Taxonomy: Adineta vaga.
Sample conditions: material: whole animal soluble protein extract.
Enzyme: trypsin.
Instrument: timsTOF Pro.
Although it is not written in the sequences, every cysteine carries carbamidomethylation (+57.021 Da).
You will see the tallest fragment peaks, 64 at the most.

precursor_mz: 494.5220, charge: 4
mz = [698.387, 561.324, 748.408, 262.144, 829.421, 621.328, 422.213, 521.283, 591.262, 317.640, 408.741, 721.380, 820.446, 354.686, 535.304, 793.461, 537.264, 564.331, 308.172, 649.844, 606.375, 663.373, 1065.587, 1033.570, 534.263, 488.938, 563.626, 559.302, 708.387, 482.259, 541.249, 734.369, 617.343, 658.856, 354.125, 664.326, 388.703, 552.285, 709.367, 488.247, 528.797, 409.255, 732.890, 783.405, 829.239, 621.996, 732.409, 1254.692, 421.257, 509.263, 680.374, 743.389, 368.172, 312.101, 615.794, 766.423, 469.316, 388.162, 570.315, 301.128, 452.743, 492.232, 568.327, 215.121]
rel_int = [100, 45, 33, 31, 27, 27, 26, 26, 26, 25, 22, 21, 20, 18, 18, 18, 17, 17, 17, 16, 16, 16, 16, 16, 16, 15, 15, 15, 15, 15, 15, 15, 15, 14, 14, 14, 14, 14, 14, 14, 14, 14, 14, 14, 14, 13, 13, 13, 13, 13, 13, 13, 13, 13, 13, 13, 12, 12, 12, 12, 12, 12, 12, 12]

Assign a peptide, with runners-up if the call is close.
IWNVHAVLNVMHSLVDK (near certain)

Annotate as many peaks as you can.
y2 262.144, internal VHA 308.172, internal HAVL 421.257, internal NVHA 422.213, y14+++ 521.283, y15+++ 559.302, y5 561.324, y16+++ 621.328, y12++ 663.373, y6-H2O 680.374, y6 698.387, b6 721.380, b7 820.446, y7 829.421, y11 1254.692